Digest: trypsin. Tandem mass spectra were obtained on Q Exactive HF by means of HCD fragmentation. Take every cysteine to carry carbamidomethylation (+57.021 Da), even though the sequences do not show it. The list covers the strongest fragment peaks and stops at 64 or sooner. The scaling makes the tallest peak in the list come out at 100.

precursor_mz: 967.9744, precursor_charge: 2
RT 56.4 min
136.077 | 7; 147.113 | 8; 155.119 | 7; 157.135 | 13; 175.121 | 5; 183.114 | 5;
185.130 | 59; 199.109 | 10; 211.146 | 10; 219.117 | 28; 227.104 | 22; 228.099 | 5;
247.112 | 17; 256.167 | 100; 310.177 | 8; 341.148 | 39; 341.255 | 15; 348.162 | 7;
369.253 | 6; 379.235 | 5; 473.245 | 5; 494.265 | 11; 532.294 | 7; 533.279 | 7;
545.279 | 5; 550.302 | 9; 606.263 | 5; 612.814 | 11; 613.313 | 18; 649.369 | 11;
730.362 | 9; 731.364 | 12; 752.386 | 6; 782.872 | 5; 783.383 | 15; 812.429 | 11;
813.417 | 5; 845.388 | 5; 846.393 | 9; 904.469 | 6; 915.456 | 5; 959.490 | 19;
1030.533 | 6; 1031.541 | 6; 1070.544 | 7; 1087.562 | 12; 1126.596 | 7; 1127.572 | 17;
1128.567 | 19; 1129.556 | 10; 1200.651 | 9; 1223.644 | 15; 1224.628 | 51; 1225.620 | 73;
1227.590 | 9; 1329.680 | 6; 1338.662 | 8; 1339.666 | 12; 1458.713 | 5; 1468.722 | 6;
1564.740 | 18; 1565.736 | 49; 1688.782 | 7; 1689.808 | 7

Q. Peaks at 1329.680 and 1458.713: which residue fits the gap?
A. It works out to 129.033, which fits glutamate (E) (residue mass 129.043).

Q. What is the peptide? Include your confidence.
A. M[Oxidation]VTEEEIQFYVQQFK
Conf.: 0.99

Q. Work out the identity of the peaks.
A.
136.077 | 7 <immonium Y>; 147.113 | 8 <y1>; 155.119 | 7 <?>; 157.135 | 13 <?>; 175.121 | 5 <?>; 183.114 | 5 <b2-CH4SO>;
185.130 | 59 <?>; 199.109 | 10 <?>; 211.146 | 10 <?>; 219.117 | 28 <a2>; 227.104 | 22 <?>; 228.099 | 5 <?>;
247.112 | 17 <b2>; 256.167 | 100 <?>; 310.177 | 8 <?>; 341.148 | 39 <?>; 341.255 | 15 <?>; 348.162 | 7 <b3>;
369.253 | 6 <?>; 379.235 | 5 <?>; 473.245 | 5 <?>; 494.265 | 11 <?>; 532.294 | 7 <y4-H2O>; 533.279 | 7 <y4-NH3>;
545.279 | 5 <?>; 550.302 | 9 <y4>; 606.263 | 5 <?>; 612.814 | 11 <?>; 613.313 | 18 <?>; 649.369 | 11 <y5>;
730.362 | 9 <?>; 731.364 | 12 <?>; 752.386 | 6 <?>; 782.872 | 5 <?>; 783.383 | 15 <?>; 812.429 | 11 <y6>;
813.417 | 5 <?>; 845.388 | 5 <?>; 846.393 | 9 <?>; 904.469 | 6 <?>; 915.456 | 5 <?>; 959.490 | 19 <y7>;
1030.533 | 6 <?>; 1031.541 | 6 <?>; 1070.544 | 7 <y8-NH3>; 1087.562 | 12 <y8>; 1126.596 | 7 <?>; 1127.572 | 17 <?>;
1128.567 | 19 <?>; 1129.556 | 10 <?>; 1200.651 | 9 <y9>; 1223.644 | 15 <?>; 1224.628 | 51 <?>; 1225.620 | 73 <?>;
1227.590 | 9 <?>; 1329.680 | 6 <y10>; 1338.662 | 8 <?>; 1339.666 | 12 <?>; 1458.713 | 5 <y11>; 1468.722 | 6 <?>;
1564.740 | 18 <?>; 1565.736 | 49 <?>; 1688.782 | 7 <?>; 1689.808 | 7 <?>
Another precursor seems to contribute: LAALPENPPAIDWAYYK [z=2] - b2 185.130, b3 256.167, y2 310.177, b4 369.253, y5 730.362, y6 845.388